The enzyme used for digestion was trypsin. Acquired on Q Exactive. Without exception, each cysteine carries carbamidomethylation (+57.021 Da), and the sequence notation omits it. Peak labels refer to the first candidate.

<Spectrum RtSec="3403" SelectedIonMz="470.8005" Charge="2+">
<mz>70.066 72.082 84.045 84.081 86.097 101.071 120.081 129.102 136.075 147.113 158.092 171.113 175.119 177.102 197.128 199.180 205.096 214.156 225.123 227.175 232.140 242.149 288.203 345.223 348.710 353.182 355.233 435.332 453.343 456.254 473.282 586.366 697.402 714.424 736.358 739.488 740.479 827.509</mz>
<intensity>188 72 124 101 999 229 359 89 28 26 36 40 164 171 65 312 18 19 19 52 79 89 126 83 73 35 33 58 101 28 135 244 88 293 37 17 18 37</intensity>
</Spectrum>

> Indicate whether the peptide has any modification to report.
No, none.

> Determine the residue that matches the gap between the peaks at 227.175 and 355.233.
A residue mass of 128.059, that of glutamine (Q), matches the observed gap of 128.058.

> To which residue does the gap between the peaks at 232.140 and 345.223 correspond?
The gap amounts to 113.083; the matching residue is leucine or isoleucine (L/I) at residue mass 113.084.

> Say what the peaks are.
86.097 [imm(L/I)]; 199.180 [a2]; 714.424 [y6]; 586.366 [y5]; 101.071 [imm(Q)]; 175.119 [y1]; 473.282 [y4]; 84.045 [imm(Q-NH3)]; 242.149 [int(LQ)]; 697.402 [y6-NH3]; 345.223 [y3]; 232.140 [y2]; 227.175 [b2]; 171.113 [int(LG)]; 827.509 [y7]; 158.092 [y1-NH3]; 355.233 [b3]; 456.254 [y4-NH3]; 214.156 [int(LQ-CO)]

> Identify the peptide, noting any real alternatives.
LLQLQLGR (99%)

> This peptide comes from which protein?
Leucine-rich repeat receptor-like tyrosine-protein kinase PXC3 (PXC3, O22938), residues 400 to 407 (shared; other genes: 2).

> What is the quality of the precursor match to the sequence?
The computed m/z is 470.8006; the error is therefore -0.1 ppm.

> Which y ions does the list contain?
y1, y2, y3, y4, y5, y6 and y7.

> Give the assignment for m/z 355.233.
m/z 355.233 is assigned as b3, that is, the first 3 residues (LLQ), charge 1+.